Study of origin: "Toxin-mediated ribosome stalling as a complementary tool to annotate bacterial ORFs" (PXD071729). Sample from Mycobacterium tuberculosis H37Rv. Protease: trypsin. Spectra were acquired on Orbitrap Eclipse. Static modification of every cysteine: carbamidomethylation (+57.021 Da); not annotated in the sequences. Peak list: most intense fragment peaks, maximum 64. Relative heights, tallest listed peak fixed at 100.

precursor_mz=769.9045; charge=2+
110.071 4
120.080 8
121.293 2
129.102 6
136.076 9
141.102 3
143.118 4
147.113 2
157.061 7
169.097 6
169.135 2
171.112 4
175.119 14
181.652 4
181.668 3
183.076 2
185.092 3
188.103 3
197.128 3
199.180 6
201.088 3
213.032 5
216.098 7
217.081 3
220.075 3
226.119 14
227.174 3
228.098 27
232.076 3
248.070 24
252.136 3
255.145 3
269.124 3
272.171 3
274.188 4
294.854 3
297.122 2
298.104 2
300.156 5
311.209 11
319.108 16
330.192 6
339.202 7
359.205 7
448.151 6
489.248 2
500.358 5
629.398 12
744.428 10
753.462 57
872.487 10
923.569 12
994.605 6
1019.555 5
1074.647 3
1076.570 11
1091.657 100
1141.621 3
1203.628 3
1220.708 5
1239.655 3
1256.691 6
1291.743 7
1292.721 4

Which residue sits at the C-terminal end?
R = arginine.

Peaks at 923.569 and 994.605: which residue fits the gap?
A residue mass of 71.037, that of alanine (A), matches the observed gap of 71.036.

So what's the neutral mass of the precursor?
1537.794 Da, found by subtracting 1.00728 from the m/z and multiplying the difference by 2.

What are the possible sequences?
SCAEPAGIPALLSPR
Confidence in the match: 0.99
Alternatives: none in contention

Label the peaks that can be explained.
1091.657 y11, 753.462 y7, 248.070 b2, 319.108 b3, 226.119 int PAG, 175.119 y1, 923.569 y9, 1291.743 y13, 359.205 y3, 339.202 int PAGI, 448.151 b4, 199.180 int LL-CO, 169.097 int PA, 994.605 y10, 1220.708 y12, 171.112 int GI, 143.118 int GI-CO, 220.075 a2, 227.174 int LL, 255.145 y2-NH3, 272.171 y2, 201.088 int AE, 141.102 int PA-CO, 185.092 int SP, 232.076 int CA, 183.076 int AE-H2O

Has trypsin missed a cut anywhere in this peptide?
No, none.

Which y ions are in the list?
y1, y2, y3, y7, y9, y10, y11, y12 and y13.

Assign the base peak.
The ion y11 accounts for m/z 1091.657: the last 11 residues (PAGIPALLSPR), charge 1+.